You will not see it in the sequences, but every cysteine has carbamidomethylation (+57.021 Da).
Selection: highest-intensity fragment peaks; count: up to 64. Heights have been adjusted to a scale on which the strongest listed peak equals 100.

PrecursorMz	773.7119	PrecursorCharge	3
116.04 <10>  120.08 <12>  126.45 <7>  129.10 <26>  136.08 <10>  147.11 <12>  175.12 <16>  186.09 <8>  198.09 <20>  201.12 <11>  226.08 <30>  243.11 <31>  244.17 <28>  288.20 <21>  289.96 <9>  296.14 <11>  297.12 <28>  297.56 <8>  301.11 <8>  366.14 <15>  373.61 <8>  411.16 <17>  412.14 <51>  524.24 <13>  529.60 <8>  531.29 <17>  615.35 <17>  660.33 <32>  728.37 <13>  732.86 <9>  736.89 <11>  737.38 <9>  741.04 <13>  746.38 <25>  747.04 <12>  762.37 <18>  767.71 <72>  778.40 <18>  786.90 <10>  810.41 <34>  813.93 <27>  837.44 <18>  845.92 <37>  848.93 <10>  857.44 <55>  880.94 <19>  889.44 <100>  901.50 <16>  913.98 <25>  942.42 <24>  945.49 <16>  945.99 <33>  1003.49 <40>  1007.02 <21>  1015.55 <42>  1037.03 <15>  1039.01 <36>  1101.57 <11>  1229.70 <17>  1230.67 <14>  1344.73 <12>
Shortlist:
1) QNADISAM(ox)QDTINKLENELR 0.99
PTMs: oxidation on M8; Bonds covered: 15 of 19; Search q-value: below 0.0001; Measured neutral mass: 2318.114 Da; Order not fixed by the main ion series: Q1-N2, T11-I12, K14-L15, N17-E18
Labelled peaks: y1 (175.12), NA internal (186.09), IS internal (201.12), b2-NH3 (226.08), b2 (243.11), y2 (288.20), b3-H2O (296.14), b3-NH3 (297.12), b4-H2O (411.16), b4-NH3 (412.14), b5-H2O (524.24), y4 (531.29), y10++ (615.35), y5 (660.33), y12-NH3++ (728.37), y12++ (736.89), prec-H2O+++ (767.71), y13-CH4SO++ (778.40), y13++ (810.41), y14-CH4SO++ (813.93), y14++ (845.92), y15-CH4SO++ (857.44), y15-NH3++ (880.94), y15++ (889.44), y7 (901.50), y16-CH4SO++ (913.98), y16++ (945.99), y17++ (1003.49), y18-CH4SO++ (1007.02), y8 (1015.55), y18++ (1039.01), y10 (1229.70), y11 (1344.73)

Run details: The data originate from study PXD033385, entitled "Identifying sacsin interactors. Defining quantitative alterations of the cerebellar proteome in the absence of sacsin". The study covers Homo sapiens and Mus musculus. Experimental condition: strain: C57BL/6; material: cerebellum; genotype: wild type; extract: whole tissue lysate (8 M urea); method: Orbitrap Exploris 480. Enzymatic digestion was performed using trypsin. Fragmentation type: HCD.